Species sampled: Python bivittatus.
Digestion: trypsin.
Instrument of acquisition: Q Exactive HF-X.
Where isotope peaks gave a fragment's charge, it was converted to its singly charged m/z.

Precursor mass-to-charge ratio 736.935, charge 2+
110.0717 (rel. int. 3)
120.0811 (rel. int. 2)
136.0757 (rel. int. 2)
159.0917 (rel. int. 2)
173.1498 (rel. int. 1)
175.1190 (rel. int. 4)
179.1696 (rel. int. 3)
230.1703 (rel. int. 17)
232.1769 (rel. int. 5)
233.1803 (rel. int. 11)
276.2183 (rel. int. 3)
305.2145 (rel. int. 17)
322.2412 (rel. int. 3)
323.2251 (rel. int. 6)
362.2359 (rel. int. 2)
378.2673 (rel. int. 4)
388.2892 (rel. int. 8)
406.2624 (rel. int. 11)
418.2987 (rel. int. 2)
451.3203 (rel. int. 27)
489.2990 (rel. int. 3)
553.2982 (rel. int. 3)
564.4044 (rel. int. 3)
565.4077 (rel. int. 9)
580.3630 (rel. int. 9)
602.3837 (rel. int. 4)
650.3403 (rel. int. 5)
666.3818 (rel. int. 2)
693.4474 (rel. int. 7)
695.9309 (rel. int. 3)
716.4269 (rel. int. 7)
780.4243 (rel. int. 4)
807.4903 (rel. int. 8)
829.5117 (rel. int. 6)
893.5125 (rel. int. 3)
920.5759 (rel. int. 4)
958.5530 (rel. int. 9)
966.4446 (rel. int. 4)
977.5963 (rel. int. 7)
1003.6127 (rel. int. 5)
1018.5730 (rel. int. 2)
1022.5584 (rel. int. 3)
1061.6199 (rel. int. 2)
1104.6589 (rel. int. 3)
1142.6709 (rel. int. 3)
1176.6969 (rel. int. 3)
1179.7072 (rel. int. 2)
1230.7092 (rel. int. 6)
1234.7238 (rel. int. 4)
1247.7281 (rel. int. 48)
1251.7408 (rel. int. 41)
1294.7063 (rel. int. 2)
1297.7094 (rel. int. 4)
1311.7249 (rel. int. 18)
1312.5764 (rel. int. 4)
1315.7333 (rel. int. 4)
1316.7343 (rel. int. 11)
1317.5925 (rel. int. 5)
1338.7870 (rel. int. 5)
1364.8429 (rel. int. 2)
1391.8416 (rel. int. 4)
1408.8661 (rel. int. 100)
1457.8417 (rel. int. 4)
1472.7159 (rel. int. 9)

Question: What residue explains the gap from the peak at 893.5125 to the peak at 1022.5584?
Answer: The observed gap, 129.0459, agrees with the residue mass of glutamate (E), 129.0426.

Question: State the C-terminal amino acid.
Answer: Lysine, symbol K.

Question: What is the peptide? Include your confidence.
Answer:
1) [TMTpro]-TM[Oxidation]LNLEK[TMTpro] (confidence 99%)

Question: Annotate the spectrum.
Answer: 305.2145 = intact tag, 378.2673 = a1, 406.2624 = b1, 451.3203 = y1, 489.2990 = b2-CH4SO, 553.2982 = b2, 580.3630 = y2, 602.3837 = b3-CH4SO, 666.3818 = b3, 693.4474 = y3, 716.4269 = b4-CH4SO, 780.4243 = b4, 807.4903 = y4, 829.5117 = b5-CH4SO, 893.5125 = b5, 920.5759 = y5, 958.5530 = b6-CH4SO, 1003.6127 = y6-CH4SO, 1022.5584 = b6

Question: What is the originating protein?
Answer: Secernin-1 isoform X1 (SCRN1, A0A9F2QWU1), residues 371 to 377.